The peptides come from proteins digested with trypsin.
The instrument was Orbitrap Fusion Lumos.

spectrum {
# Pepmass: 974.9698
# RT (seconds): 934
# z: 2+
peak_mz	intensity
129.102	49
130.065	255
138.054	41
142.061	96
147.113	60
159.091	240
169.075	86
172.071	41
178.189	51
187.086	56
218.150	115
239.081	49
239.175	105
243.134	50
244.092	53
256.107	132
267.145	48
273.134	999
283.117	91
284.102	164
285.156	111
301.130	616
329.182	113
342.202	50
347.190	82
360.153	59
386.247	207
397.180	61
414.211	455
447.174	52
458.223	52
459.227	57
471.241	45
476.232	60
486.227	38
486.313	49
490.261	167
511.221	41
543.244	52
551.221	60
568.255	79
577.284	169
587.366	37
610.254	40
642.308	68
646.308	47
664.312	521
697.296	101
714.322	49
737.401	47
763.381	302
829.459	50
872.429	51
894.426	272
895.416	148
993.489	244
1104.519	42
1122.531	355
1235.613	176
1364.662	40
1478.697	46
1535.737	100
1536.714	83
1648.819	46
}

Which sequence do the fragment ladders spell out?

For the precursor at m/z 974.9698 in charge state 2+, the neutral mass is 1947.925 Da.

The y series goes from the C-terminus, and its starting value is water plus a proton (19.018):
y1 147.113: +128.095 = K
y2 218.150: +71.037 = A
y3 347.190: +129.040 = E
y4 476.232: +129.042 = E
y5 577.284: +101.052 = T
y6 664.312: +87.028 = S
y7 763.381: +99.069 = V
y8 894.426: +131.045 = M
y9 993.489: +99.063 = V
y10 1122.531: +129.042 = E
y11 1235.613: +113.082 = L/I
y12 1364.662: +129.049 = E
y13 1478.697: +114.035 = N
y14 1535.737: +57.040 = G
y15 1648.819: +113.082 = L/I
From the last y ion to the whole peptide (MH+): 300.11 = a gap consistent with H + Y, or N + W

The b ladder begins at 1.007 (a proton) and is read from the N-terminus:
b2 301.130: +300.123 = a gap consistent with H + Y, or N + W
b3 414.211: +113.081 = L/I
b4 471.241: +57.030 = G
b6 714.322: +243.081 = a gap consistent with D + Q, or E + N, or G + W

Together the steps give <gap 300.123>LGNELEVMVSTEEAK, with each open stretch written as its mass. L = Leu or Ile.

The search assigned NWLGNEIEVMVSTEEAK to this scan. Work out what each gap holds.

The gap of 300.123 is NW, calculated 300.122.
Calculated mass 1947.925 Da; observed 1947.925 Da.

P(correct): 0.99
Annotation: y1-H2O 129.102, y1 147.113, immonium W 159.091, int GN 172.071, y2 218.150, int EI 243.134, int NE 244.092, a2 273.134, b2-H2O 283.117, b2-NH3 284.102, int LGN 285.156, b2 301.130, y3-H2O 329.182, int IEV 342.202, y3 347.190, b3-NH3 397.180, b3 414.211, int STEE 447.174, y4-H2O 458.223, int EVMV 459.227, b4 471.241, y4 476.232, b5-NH3 568.255, y5 577.284, y6-H2O 646.308, y6 664.312, b6-NH3 697.296, b6 714.322, y7 763.381, y8 894.426, y9 993.489, y10-H2O 1104.519, y10 1122.531, y11 1235.613, y12 1364.662, y13 1478.697, y14 1535.737, y15 1648.819